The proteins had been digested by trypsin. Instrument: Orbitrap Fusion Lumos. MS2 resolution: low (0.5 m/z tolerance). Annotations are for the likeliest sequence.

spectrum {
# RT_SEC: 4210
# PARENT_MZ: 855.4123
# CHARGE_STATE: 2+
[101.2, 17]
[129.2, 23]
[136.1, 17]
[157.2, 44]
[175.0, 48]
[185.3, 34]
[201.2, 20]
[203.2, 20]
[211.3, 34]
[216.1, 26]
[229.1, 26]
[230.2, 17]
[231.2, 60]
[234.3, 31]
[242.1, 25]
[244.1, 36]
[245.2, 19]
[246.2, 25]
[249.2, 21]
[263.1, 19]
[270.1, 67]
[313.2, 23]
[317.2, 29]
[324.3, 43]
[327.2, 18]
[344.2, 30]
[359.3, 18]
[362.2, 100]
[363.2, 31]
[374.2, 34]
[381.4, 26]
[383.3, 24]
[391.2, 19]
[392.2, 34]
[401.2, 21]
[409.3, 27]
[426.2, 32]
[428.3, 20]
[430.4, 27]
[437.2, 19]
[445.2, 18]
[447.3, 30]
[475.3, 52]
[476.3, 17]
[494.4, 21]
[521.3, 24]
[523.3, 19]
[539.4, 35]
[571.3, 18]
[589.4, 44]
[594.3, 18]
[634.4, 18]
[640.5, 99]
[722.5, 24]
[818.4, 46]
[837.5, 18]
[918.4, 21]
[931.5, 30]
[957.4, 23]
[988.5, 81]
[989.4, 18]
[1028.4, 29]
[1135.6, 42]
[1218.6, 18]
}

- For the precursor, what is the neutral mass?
  By the relation M = (m/z − 1.00728) × 2, M is 1708.810 Da.

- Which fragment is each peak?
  {"175.0": "y1 +R", "246.2": "y2 +A", "359.3": "y3 +L", "589.4": "y5 +TE", "818.4": "y7 +ND", "931.5": "y8 +L", "988.5": "y9 +G", "1135.6": "y10 +F", "185.3": "b2 +AL", "313.2": "b3 +Q", "428.3": "b4 +D", "722.5": "b6 +M[Oxidation]F", "229.1": "y2-NH3", "571.3": "y5-H2O", "157.2": "a2", "989.4": "y9 iso1"}

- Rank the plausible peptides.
  ALQDM[Oxidation]FGLNDTELAR
Conf.: near certain

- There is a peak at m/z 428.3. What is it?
  The peak at m/z 428.3 comes from b4, that is, the first 4 residues (ALQD), charge 1+.

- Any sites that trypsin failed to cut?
  None were missed.

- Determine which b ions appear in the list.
  b2, b3, b4 and b6.

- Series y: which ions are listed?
  y1, y2, y3, y5, y7, y8, y9 and y10.